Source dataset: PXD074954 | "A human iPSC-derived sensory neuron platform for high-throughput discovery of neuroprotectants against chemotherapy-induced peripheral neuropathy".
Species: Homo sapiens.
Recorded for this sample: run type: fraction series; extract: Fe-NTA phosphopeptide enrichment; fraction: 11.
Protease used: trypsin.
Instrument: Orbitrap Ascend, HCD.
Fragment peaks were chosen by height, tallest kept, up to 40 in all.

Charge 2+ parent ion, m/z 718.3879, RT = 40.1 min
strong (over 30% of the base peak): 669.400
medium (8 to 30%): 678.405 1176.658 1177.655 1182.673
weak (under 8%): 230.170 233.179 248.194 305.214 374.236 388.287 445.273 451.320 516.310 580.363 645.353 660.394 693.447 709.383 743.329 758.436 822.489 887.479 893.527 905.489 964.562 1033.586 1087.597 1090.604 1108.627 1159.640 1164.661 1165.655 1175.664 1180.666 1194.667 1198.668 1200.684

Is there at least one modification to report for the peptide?
Yes; a TMTpro tag on the N-terminus, phosphorylation on S1 and a TMTpro tag on K7.

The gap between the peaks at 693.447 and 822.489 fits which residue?
The interval measures 129.042 and matches glutamate (E), residue mass 129.043.

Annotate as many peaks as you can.
451.32 y1 | 580.36 y2 | 693.45 y3 | 822.49 y4 | 893.53 y5 | 964.56 y6 | 743.33 b4 | 445.27 b2-H3PO4 | 516.31 b3-H3PO4 | 645.35 b4-H3PO4 | 758.44 b5-H3PO4 | 887.48 b6-H3PO4 | 669.40 parent-H3PO4++ | 709.38 parent-H2O++ | 305.21 intact tag

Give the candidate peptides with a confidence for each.
- [TMTpro]-S[Phospho]AAELEK[TMTpro] - 0.99

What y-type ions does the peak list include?
y1, y2, y3, y4, y5 and y6.

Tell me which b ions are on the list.
b4.

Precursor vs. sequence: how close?
m/z calculated: 718.3881. Resulting error: -0.3 ppm.

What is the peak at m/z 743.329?
Peak at m/z 743.329, assigned b4: the first 4 residues (SAAE), charge 1+.